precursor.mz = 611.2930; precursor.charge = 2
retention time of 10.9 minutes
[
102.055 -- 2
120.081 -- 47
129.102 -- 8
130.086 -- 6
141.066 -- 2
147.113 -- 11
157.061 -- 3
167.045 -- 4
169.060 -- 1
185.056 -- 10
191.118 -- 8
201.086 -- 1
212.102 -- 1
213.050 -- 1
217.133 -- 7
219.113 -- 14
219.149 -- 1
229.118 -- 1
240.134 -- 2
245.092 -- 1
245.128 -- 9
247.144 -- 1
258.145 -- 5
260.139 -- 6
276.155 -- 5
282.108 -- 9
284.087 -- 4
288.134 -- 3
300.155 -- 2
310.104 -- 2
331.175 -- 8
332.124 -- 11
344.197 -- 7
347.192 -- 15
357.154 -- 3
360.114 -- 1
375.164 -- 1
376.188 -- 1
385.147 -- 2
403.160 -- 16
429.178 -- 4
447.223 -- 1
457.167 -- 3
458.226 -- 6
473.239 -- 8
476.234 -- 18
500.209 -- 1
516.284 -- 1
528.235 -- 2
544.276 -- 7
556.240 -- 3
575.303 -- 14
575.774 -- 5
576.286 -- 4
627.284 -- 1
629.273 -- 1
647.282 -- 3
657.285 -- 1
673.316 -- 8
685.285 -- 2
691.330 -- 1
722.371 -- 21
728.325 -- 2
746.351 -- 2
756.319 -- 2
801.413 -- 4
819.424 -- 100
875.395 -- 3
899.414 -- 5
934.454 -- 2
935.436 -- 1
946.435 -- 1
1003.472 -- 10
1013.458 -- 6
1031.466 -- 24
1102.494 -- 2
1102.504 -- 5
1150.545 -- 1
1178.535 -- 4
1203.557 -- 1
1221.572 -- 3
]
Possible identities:
1. M[Oxidation]VKDQQEAEK (prob. 0.90)
Mods: oxidation on M1 | Calculated monoisotopic mass: 1220.5707 Da | Precursor mass error: +0.6 ppm | Matched intensity: 16% | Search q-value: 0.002 | Observed mass: 1220.571 Da
Interpreted peaks: y4 (476.234), y3 (347.192), y1 (147.113), y1-H2O (129.102), y4-H2O (458.226), y1-NH3 (130.086), y2 (276.155), y2-H2O (258.145), parent (1221.572), b7 (875.395), b6 (746.351), imm. E (102.055), b8 (946.435)

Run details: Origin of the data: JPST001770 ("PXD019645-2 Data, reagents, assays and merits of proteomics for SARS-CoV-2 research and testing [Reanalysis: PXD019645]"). Digestion protease: trypsin. The instrument in this experiment was Orbitrap Fusion Lumos.